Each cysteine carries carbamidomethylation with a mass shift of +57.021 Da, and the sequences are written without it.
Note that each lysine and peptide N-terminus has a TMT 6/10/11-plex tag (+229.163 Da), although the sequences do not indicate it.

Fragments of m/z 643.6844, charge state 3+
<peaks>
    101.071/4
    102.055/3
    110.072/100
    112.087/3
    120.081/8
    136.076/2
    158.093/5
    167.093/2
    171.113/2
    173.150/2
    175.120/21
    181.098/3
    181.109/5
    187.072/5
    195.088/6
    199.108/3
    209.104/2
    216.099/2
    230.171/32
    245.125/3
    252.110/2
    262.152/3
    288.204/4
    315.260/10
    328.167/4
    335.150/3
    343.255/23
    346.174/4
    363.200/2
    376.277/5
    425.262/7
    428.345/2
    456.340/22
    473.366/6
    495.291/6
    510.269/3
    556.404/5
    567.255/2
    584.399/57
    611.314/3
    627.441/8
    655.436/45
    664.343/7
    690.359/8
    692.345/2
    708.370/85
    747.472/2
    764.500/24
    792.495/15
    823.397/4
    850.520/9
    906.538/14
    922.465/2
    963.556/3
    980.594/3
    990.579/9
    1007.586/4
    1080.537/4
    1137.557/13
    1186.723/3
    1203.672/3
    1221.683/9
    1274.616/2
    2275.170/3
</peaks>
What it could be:
1. IIQAHGGTVDPTFTSR, very high, 99%
Modifications: only the fixed ones
Elemental formula: C82[13C]4H138N23[15N]O26
Mass error: -0.3 ppm
Share of listed intensity explained: 89%
Bonds covered: 15 of 15
Protein: PAX-interacting protein 1 (PAXIP1, Q6ZW49)
Location: 632-647
Marked peaks: Imm-Q (101.07) | Imm-H (110.07) | Imm-R-17 (112.09) | Imm-F (120.08) | y1-17 (158.09) | internal HG-28 (167.09) | internal PT-28 (171.11) | y1 (175.12) | internal PT-18 (181.10) | internal AH-28 (181.11) | internal HG (195.09) | internal PT (199.11) | internal AH (209.10) | internal GGT (216.10) | tag ion (230.17) | y2-17 (245.13) | internal HGG (252.11) | y2 (262.15) | a1 (315.26) | b1 (343.26) | y3-17 (346.17) | y3 (363.20) | b6^2+ (425.26) | a2 (428.35) | b2 (456.34) | b8-18^2+ (495.29) | y4 (510.27) | a3 (556.40) | b3 (584.40) | y5 (611.31) | a4 (627.44) | b4 (655.44) | y6-18 (690.36) | y6 (708.37) | a5 (764.50) | b5 (792.50) | y7 (823.40) | b7 (906.54) | y8 (922.47) | b8 (1007.59) | y10 (1080.54) | y11 (1137.56) | b10-18 (1203.67) | b10 (1221.68) | y12 (1274.62)

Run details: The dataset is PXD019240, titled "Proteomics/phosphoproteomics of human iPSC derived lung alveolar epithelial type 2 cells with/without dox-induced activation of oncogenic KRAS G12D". Derived from Homo sapiens. Recorded for this sample: strain: iPSC line with NKX2-1 GFP and SFTPC tdTomato reporters; material: iPSC-derived alveolar epithelial type 2 cells; genotype: doxycycline-inducible KRAS G12D in AAVS1; extract: whole proteome; tmt mix: doxycycline vs vehicle. Peptides were generated by digestion with trypsin. Spectrometer: Q Exactive HF-X. The software merged each recognised isotope cluster into one peak at charge 1.